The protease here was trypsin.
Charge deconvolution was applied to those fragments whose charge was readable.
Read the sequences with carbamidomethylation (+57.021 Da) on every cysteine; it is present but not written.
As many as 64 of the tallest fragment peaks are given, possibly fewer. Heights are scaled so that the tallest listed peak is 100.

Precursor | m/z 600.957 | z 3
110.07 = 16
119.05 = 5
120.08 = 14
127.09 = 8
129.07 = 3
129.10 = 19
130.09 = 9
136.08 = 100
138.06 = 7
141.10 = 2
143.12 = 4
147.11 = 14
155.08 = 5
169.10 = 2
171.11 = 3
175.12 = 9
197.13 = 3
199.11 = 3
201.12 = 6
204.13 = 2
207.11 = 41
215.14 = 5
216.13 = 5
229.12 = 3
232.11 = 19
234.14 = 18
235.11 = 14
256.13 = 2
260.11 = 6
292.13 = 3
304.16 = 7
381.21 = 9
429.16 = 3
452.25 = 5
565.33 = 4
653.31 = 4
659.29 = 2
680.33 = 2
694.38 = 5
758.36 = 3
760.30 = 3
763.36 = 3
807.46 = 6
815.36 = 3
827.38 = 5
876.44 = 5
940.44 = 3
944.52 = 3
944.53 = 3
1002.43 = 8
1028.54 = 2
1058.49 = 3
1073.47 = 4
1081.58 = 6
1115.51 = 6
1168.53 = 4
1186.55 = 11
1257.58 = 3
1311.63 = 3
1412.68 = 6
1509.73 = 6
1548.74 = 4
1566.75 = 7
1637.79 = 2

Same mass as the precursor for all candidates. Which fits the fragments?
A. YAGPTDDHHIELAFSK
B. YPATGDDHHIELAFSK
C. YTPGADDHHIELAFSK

Select A (YAGPTDDHHIELAFSK). The matched b and y ions number 16 for A, 11 for B and 11 for C.

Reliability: almost certain
Identified fragments:
immonium H 110.07
immonium F 120.08
int GP-CO 127.09
int AG 129.07
y1-H2O 129.10
y1-NH3 130.09
immonium Y 136.08
y1 147.11
int GP 155.08
int PT-CO 171.11
int PT 199.11
a2 207.11
y2-H2O 216.13
y2 234.14
b2 235.11
int GPT 256.13
b3 292.13
y3 381.21
int PTDD 429.16
y4 452.25
y5 565.33
y6 694.38
y7 807.46
y8 944.52
y9 1081.58
y11 1311.63
y12 1412.68
y13 1509.73
y14-H2O 1548.74
y14 1566.75
y15 1637.79